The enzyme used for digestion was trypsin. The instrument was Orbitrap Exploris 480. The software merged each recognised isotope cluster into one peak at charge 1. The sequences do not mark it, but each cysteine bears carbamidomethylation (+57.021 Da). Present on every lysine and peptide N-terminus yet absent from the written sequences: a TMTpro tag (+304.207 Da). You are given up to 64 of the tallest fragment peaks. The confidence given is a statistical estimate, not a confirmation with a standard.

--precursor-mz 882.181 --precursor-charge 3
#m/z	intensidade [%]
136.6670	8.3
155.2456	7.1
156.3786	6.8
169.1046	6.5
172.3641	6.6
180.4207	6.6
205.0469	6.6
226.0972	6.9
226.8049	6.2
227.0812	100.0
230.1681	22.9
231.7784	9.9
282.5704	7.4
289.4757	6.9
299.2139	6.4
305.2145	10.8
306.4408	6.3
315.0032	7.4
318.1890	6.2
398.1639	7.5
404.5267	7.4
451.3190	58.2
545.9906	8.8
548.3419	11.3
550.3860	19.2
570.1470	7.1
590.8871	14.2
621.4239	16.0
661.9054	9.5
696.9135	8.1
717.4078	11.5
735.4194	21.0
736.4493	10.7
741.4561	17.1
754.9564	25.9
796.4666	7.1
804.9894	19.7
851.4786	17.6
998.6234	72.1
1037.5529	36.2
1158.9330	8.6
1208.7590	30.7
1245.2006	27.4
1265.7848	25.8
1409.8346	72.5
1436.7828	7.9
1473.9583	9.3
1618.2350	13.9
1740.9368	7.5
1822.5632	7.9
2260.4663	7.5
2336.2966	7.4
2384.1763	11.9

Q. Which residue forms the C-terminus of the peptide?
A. Lysine, K.

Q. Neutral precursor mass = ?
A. Multiplying (m/z − 1.00728) by 3 gives a neutral mass of 2643.521 Da.

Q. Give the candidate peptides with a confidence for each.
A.
1. FKNPIGGSVVWDDAVK - 99%

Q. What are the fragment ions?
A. 451.3190 [y1+ +K]; 550.3860 [y2+ +V]; 621.4239 [y3+ +A]; 736.4493 [y4+ +D]; 851.4786 [y5+ +D]; 1037.5529 [y6+ +W]; 998.6234 [b3+ +FKN]; 548.3419 [b4++ +P]; 1208.7590 [b5+ +I]; 1265.7848 [b6+ +G]; 661.9054 [b7++ +G]; 1409.8346 [b8+ +S]; 754.9564 [b9++ +V]; 696.9135 [b8-NH3++]; 305.2145 [cleaved tag]

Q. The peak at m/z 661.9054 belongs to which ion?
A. mz=661.9054; ion=b7++; description=the first 7 residues (FKNPIGG), charge 2+

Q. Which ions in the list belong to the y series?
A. y1, y2, y3, y4, y5 and y6.

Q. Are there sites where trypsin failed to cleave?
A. The peptide has 1, after K2.

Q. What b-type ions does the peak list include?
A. b3, b4, b5, b6, b7, b8 and b9.